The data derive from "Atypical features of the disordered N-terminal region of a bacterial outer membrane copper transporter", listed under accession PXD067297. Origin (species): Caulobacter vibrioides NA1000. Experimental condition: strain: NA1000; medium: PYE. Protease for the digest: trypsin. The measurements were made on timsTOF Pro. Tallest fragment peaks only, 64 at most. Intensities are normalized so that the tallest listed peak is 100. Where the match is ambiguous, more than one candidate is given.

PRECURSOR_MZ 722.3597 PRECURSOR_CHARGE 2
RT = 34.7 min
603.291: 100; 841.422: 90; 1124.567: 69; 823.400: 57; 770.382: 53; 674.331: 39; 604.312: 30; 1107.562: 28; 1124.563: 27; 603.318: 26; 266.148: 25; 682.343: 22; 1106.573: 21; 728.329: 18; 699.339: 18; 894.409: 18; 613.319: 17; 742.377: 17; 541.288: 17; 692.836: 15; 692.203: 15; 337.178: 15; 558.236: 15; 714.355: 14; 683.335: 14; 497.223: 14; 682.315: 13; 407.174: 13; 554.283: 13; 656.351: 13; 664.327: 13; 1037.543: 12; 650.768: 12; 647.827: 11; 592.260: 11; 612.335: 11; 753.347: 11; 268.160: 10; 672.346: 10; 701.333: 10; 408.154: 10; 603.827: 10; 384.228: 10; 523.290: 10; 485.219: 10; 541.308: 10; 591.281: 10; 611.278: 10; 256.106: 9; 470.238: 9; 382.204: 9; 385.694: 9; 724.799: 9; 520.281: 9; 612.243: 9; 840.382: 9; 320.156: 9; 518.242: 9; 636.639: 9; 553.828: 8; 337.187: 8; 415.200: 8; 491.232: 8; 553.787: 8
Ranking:
1. VLSGPNMAAPVSVSD | very likely, 90%
Mods: none; Elemental formula: C61H102N16O22S; Mass error: -1.9 ppm; Intensity explained: 45%; Source protein: TonB-dependent receptor (CCNA_02048, A0A0H3C9P0); Neutral mass: 1442.705 Da; Termini: one end was not made by the enzyme; Residues the ladder does not order: V1-M7, P10-V11, V13-D15
Fragment assignments:
- y6, 603.29
- b9, 841.42
- b12, 1124.57
- b9-H2O, 823.40
- b8, 770.38
- y7, 674.33
- b12-NH3, 1107.56
- b12-H2O, 1106.57
- b7, 699.34
- b7-NH3, 682.32
- y4, 407.17
- b11, 1037.54
- b8-NH3, 753.35